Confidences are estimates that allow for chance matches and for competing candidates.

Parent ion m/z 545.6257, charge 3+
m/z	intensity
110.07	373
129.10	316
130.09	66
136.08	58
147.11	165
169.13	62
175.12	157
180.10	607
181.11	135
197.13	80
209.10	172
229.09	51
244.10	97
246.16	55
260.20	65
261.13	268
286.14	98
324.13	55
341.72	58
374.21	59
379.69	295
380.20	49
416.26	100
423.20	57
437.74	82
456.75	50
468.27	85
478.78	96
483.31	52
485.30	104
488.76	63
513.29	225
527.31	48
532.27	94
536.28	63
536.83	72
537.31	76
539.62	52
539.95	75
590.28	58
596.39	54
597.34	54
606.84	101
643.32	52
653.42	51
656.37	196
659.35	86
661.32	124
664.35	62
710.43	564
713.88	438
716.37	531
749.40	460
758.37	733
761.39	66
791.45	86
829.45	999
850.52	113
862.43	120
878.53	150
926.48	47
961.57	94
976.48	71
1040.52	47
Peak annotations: {"175.12": "y(1) +R", "485.30": "y(4) +PGR", "606.84": "y(11)++", "656.37": "y(12)++ +V", "713.88": "y(13)++ +D", "749.40": "y(14)++ +A", "209.10": "b(2) +HA", "324.13": "b(3) +D", "423.20": "b(4) +V", "536.28": "b(5) +I", "664.35": "b(6) +Q", "468.27": "y(4)-NH3", "181.11": "a(2)", "539.62": "precursor-H2O+++", "539.95": "precursor-NH3+++", "286.14": "internal-ADV", "110.07": "immonium H"}
Top candidate: HADVIQMGNALPGRR, 99%
Chemical formula: C68H115N25O20S | Calculated mass: 1633.8471 Da | Mass error: +5.0 ppm | Order taken from the database: M7-L11, P12-R14

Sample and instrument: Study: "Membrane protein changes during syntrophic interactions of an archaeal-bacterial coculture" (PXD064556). Species listed for the study: Nitratidesulfovibrio vulgaris str. Hildenborough and Methanococcus maripaludis S2. Experimental condition: treatment: monoculture; material: whole cells; medium: CCMA medium, anaerobic, 37 °C; time: stationary phase. Cleaved with trypsin. MS/MS on Orbitrap Exploris 480, fragmentation by HCD.